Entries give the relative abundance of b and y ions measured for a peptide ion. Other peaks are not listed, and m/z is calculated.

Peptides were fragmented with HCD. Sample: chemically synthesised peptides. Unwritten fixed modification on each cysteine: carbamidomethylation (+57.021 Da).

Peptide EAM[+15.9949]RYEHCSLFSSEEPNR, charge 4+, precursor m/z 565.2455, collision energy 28
-----
175.119 / 16 y1
193.611 / 23 y3++
289.162 / 7 y2
386.215 / 100 y3
504.223 / 2 b4
515.257 / 43 y4
547.213 / 10 b8++
590.729 / 30 b9++
644.300 / 26 y5
647.271 / 49 b10++
720.805 / 21 b11++
731.332 / 18 y6
764.321 / 15 b12++
807.837 / 6 b13++
818.364 / 11 y7
872.359 / 11 b14++
933.388 / 3 b7
-----

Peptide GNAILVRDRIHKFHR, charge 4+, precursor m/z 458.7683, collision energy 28
-----
156.593 / 1 y2++
172.072 / 13 b2
175.119 / 6 y1
230.127 / 1 y3++
243.109 / 4 b3
294.174 / 4 y4++
312.178 / 5 y2
331.867 / 1 y7+++
356.193 / 1 b4
362.704 / 1 y5++
419.246 / 1 y6++
422.243 / 1 y9+++
455.265 / 12 y10+++
458.609 / 2 b12+++
459.246 / 10 y3
492.960 / 63 y11+++
497.296 / 1 y7++
498.291 / 1 b9++
507.632 / 1 b13+++
530.655 / 38 y12+++
553.318 / 2 b14+++
554.334 / 100 y13+++
587.341 / 5 y4
592.348 / 4 y14+++
623.362 / 2 b11++
687.410 / 1 b12++
837.484 / 1 y6
-----

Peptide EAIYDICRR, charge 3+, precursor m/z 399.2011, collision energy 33
-----
175.119 / 16 y1
201.087 / 1 b2
246.129 / 2 y3++
302.671 / 53 y4++
331.220 / 1 y2
360.185 / 24 y5++
441.716 / 100 y6++
491.251 / 2 y3
498.258 / 28 y7++
533.777 / 7 y8++
604.335 / 1 y4
719.362 / 2 y5
882.425 / 1 y6
-----

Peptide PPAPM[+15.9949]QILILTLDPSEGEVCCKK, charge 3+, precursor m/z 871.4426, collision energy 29
-----
147.113 / 19 y1
548.742 / 8 y9++
595.269 / 16 y4
597.268 / 100 y10++
654.782 / 19 y11++
694.337 / 11 y5
751.381 / 22 b7
761.847 / 8 y13++
823.380 / 7 y6
864.465 / 45 b8
880.402 / 25 y7
977.549 / 53 b9
1009.444 / 11 y8
1090.633 / 24 b10
1096.476 / 19 y9
1193.529 / 85 y10
1308.556 / 29 y11
1419.792 / 24 b13
1522.688 / 11 y13
-----

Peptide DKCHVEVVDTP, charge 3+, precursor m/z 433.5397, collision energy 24
-----
116.071 / 100 y1
217.118 / 5 y2
385.169 / 7 b6++
434.703 / 27 b7++
484.237 / 15 b8++
541.219 / 4 b4
541.750 / 51 b9++
592.274 / 15 b10++
640.287 / 5 b5
769.330 / 5 b6
868.398 / 13 b7
967.467 / 6 b8
1082.494 / 6 b9
-----

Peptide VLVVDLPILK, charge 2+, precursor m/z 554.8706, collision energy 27
-----
147.113 / 3 y1
213.160 / 92 b2
260.197 / 4 y2
312.228 / 29 b3
399.260 / 2 y7++
411.297 / 3 b4
448.794 / 8 y8++
470.334 / 20 y4
505.336 / 3 y9++
526.324 / 1 b5
583.418 / 14 y5
639.408 / 1 b6
698.445 / 51 y6
797.513 / 74 y7
849.544 / 1 b8
896.582 / 100 y8
1009.666 / 5 y9
-----

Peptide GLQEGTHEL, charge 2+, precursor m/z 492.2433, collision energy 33
-----
132.102 / 8 y1
171.113 / 69 b2
261.145 / 5 y2
278.640 / 6 y5++
299.171 / 22 b3
426.696 / 1 b8++
428.214 / 4 b4
499.251 / 16 y4
556.273 / 100 y5
685.315 / 68 y6
723.342 / 1 b7
813.374 / 26 y7
852.385 / 1 b8
-----